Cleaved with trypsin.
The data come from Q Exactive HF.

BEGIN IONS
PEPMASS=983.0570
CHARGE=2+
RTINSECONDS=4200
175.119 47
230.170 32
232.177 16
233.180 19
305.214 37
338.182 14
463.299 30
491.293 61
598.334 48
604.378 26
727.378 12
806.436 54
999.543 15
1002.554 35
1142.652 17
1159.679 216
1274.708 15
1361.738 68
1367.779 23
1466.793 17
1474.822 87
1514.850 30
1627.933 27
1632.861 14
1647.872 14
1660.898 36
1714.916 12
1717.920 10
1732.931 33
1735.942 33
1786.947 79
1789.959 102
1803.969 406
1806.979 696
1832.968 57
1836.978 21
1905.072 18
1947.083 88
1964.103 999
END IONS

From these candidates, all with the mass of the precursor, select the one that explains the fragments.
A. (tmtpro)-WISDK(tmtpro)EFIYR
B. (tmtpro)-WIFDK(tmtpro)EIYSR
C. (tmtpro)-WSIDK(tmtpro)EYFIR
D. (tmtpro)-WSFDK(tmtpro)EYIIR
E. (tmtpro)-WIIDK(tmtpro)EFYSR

Answer: A
Totals of matched b and y ions: 14 for A, 5 for B, 9 for C, 3 for D and 5 for E.

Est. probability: 0.99
Peak labels: 175.119 y1 | 305.214 whole tag | 338.182 y2 | 463.299 a1 | 491.293 b1 | 598.334 y4 | 604.378 b2 | 727.378 y5 | 806.436 b4 | 1142.652 y6-NH3 | 1159.679 y6 | 1274.708 y7 | 1361.738 y8 | 1367.779 b6 | 1474.822 y9 | 1514.850 b7 | 1627.933 b8